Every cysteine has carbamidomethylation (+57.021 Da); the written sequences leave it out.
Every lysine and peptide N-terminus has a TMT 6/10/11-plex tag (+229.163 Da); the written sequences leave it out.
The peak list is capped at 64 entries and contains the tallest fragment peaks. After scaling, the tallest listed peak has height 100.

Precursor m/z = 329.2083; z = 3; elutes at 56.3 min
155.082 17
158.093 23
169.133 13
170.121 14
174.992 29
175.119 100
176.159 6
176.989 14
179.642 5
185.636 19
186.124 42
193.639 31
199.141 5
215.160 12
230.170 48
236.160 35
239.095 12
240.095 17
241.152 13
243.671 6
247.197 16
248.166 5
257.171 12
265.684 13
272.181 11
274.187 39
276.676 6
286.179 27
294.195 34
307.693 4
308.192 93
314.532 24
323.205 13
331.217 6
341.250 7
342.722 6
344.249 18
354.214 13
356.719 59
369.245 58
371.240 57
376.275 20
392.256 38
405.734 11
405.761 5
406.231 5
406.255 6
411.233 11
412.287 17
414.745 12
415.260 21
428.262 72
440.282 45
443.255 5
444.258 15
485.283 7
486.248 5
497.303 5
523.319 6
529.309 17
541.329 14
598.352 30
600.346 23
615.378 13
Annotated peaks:
175.119 y1 +R
274.187 y2 +V
371.240 y3 +P
186.124 y3(2+)
428.262 y4 +G
529.309 y5 +T
600.346 y6 +A
193.639 b1(2+) +R
615.378 b4 +ATG
308.192 b4(2+)
356.719 b5(2+) +P
406.255 b6(2+) +V
158.093 y1-NH3
354.214 y3-NH3
411.233 y4-NH3
440.282 b2-NH3
541.329 b3-NH3
598.352 b4-NH3
323.205 precursor-H2O(3+)
155.082 internal-GP
230.170 whole tag
Top hit: RATGPVR (prob. 99%)
Chemical formula: C39[13C]4H77N14[15N]O11; Calculated monoisotopic mass: 984.6032 Da; Precursor error: -0.1 ppm; Backbone bonds with an ion: 6 of 6; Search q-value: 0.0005; Protein: Kinesin-like protein KIF13B (KIF13B, Q9NQT8); Protein positions: 1769-1775; Measured neutral mass: 984.603 Da; Residues the ladder does not order: none

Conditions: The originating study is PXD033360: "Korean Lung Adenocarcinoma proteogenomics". The sample derives from Homo sapiens. The sample: material: lung tissue; clinical group: never-smoker lung adenocarcinoma without EGFR or ALK alteration; extract: tryptic peptides, high-pH reversed-phase fraction, global proteome; fraction: 7. The proteins had been digested by trypsin. The fragmentation method was HCD, and the measurements were made on Q Exactive.